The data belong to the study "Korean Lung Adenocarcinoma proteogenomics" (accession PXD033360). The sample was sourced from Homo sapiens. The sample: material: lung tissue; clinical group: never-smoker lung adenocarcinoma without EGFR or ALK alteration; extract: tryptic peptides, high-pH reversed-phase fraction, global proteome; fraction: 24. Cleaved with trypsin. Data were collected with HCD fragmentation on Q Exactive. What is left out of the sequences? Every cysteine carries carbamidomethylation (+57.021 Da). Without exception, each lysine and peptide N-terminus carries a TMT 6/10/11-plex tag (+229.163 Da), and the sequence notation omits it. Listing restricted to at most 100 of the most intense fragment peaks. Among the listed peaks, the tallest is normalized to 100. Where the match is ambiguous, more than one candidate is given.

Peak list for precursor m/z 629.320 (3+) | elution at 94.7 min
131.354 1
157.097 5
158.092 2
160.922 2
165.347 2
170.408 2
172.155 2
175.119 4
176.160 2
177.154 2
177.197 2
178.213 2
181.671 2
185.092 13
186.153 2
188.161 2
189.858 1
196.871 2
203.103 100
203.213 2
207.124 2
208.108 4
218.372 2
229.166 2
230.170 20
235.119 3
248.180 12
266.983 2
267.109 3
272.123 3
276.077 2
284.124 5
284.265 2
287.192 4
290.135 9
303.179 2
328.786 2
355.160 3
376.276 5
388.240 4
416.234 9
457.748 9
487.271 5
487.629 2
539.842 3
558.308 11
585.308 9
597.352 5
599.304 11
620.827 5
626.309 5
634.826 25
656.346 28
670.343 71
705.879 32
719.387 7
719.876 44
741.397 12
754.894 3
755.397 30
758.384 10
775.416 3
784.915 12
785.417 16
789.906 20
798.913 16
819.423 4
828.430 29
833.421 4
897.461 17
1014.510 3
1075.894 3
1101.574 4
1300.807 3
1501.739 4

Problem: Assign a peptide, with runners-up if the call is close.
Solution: GEAAAERPGEAAVASSPS
How sure: very high

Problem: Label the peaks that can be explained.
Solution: 185.092 (y2-H2O) | 203.103 (y2) | 230.170 (whole tag) | 272.123 (y3-H2O) | 284.124 (internal-PGE) | 287.192 (b1) | 290.135 (y3) | 355.160 (internal-PGEA) | 388.240 (a2) | 416.234 (b2) | 457.748 (b7++) | 487.271 (b3) | 558.308 (b4) | 599.304 (b10++) | 626.309 (b11-NH3++) | 634.826 (b11++) | 670.343 (b12++) | 719.876 (b13++) | 755.397 (b14++) | 758.384 (b6) | 789.906 (b15-H2O++) | 798.913 (b15++) | 833.421 (b16-H2O++) | 897.461 (b7-NH3)

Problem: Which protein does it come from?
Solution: Myristoylated alanine-rich C-kinase substrate (MARCKS, P29966), residues 12 to 29.

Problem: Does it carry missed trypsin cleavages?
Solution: None.